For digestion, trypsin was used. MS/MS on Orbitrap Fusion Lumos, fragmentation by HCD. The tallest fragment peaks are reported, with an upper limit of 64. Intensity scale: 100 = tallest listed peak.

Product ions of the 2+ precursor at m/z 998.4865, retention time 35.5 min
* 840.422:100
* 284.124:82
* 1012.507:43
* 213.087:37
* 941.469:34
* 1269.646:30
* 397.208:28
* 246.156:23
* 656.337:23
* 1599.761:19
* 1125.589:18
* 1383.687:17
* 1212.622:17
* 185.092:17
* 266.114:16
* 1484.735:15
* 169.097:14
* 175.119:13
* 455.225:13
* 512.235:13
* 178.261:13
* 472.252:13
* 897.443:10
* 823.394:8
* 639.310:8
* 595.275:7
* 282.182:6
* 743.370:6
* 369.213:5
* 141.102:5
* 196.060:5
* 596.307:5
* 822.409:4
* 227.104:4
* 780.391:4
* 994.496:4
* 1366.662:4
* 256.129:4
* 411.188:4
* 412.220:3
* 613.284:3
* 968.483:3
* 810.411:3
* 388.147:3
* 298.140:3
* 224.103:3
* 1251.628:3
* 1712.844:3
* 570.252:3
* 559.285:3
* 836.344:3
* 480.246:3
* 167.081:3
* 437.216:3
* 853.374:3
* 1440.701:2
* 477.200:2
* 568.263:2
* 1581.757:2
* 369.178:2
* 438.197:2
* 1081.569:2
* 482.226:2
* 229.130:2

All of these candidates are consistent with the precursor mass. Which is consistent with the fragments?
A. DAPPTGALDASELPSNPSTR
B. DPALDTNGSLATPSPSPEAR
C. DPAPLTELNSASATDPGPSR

Option: B; peptide: DPALDTNGSLATPSPSPEAR.

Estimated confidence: 99%
Annotated peaks:
  141.102 internal PA-28
  169.097 internal PA
  175.119 y1
  185.092 a2
  213.087 b2
  227.104 internal PE
  229.130 y2-17
  246.156 y2
  256.129 a3
  266.114 b3-18
  282.182 internal PAL
  284.124 b3
  298.140 internal PEA
  369.178 internal PSPS
  369.213 a4
  388.147 internal DTNG
  397.208 b4
  411.188 internal PSPE
  455.225 y4-17
  472.252 y4
  482.226 internal PSPEA
  512.235 b5
  559.285 y5
  595.275 b6-18
  613.284 b6
  639.310 y6-17
  656.337 y6
  743.370 y7
  822.409 y8-18
  823.394 y8-17
  840.422 y8
  853.374 b9-18
  941.469 y9
  994.496 y10-18
  1012.507 y10
  1125.589 y11
  1212.622 y12
  1251.628 y13-18
  1269.646 y13
  1366.662 y14-17
  1383.687 y14
  1484.735 y15
  1581.757 y16-18
  1599.761 y16
  1712.844 y17